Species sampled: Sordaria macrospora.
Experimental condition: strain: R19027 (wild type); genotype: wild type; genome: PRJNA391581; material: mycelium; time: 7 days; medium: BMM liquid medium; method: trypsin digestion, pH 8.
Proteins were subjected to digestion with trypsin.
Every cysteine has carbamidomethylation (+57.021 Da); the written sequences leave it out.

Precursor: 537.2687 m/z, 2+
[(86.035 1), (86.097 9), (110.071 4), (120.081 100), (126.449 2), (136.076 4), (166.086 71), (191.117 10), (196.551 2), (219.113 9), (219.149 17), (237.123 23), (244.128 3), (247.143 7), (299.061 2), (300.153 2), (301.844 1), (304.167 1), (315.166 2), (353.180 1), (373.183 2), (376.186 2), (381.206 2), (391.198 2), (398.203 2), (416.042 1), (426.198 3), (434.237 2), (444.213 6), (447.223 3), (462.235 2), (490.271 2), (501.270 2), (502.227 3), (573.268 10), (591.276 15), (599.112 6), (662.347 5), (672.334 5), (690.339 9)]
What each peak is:
  120.081 immonium F
  166.086 y1
  219.113 y2-18
  219.149 a2
  237.123 y2
  244.128 int SGV
  247.143 b2
  300.153 int VEA
  304.167 int GVF
  315.166 int ASGV
  376.186 b3
  391.198 int SGVF
  447.223 b4
  573.268 b6-18
  591.276 b6
  662.347 a7
  672.334 b7-18
  690.339 b7
Best candidate: FVEASGVFAF (99%)
Formula: C53H72N10O14; Calculated monoisotopic mass: 1072.5229 Da; Share of listed intensity explained: 80%; Bonds covered: 7 of 9; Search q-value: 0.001; Source protein: alpha-amylase (SMACR_03618, A0A8S9A1M9); Position in protein: 241-250; Cleavage: one end was not made by the enzyme